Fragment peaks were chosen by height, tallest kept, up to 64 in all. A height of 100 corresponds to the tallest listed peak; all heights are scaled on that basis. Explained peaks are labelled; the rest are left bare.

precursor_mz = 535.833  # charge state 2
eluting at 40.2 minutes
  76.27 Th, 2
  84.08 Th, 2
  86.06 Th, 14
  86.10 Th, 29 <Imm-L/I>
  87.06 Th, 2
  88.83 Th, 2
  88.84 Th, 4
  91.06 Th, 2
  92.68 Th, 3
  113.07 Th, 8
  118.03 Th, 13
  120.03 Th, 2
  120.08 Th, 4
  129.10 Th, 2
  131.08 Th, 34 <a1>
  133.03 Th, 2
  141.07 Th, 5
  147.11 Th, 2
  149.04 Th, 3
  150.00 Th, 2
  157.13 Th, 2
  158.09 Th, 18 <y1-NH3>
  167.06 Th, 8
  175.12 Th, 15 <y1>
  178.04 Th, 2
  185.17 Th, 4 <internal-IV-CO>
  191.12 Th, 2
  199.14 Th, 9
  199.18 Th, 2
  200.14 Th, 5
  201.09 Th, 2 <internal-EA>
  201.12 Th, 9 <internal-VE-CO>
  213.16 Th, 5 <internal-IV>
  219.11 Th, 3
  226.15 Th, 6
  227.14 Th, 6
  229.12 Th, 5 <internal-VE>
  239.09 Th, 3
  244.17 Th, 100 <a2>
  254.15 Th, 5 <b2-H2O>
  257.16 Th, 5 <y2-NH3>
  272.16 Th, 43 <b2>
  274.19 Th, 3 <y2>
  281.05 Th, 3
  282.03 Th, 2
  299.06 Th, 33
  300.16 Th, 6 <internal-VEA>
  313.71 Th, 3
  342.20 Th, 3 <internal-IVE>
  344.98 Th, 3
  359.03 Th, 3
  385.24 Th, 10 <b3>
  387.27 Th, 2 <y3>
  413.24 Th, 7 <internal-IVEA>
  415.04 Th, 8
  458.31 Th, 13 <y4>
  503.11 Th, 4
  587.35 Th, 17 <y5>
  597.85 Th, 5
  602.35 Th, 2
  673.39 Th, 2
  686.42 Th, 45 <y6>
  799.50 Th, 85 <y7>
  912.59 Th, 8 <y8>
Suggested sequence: (+57.02)-TLIVEAIVR
How sure: 85%
Competing matches: nothing close
Modified residues: carbamidomethylation on the N-terminus | Molecular formula: C48H87N13O14 | Theoretical neutral mass: 1069.6495 Da | Matched intensity: 71% | Bond coverage: 8 of 8

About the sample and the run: The sample: method: data-dependent acquisition. Digestion protease: trypsin. Fragmentation was done with HCD.